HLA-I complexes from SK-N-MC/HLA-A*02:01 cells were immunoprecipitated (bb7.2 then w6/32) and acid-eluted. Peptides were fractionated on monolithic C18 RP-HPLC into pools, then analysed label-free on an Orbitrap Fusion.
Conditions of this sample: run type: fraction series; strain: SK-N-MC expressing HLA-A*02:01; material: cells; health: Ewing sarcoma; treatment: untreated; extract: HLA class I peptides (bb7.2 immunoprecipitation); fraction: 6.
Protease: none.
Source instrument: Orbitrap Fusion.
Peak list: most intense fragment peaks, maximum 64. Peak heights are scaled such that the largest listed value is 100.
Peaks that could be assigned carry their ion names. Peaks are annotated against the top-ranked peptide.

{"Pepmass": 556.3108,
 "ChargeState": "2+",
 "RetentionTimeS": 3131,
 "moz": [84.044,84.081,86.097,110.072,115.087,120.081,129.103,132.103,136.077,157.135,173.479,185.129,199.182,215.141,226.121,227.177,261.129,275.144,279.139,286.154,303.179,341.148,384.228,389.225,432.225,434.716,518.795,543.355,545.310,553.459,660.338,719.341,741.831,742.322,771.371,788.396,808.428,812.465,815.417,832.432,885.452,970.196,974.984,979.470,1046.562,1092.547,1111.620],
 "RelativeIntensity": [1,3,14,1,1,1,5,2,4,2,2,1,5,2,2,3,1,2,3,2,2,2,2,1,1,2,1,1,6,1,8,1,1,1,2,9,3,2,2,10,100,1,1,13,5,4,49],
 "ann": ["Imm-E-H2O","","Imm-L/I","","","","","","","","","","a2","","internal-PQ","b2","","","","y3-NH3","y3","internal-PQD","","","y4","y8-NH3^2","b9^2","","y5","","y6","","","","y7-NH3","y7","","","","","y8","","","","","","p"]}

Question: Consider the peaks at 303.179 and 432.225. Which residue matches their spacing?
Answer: Observed 129.046, residue mass 129.043, matched to glutamate (E).

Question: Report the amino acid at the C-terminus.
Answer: G, that is, glycine.

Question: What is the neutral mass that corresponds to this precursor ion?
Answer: Subtract 1.00728 from the m/z and multiply the result by 2: 1110.607 Da.

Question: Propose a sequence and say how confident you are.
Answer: ILPQDLERAG
Match probability: 99%

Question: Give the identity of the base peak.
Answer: At m/z 885.452 the ion is y8, which denotes the last 8 residues (PQDLERAG), charge 1+.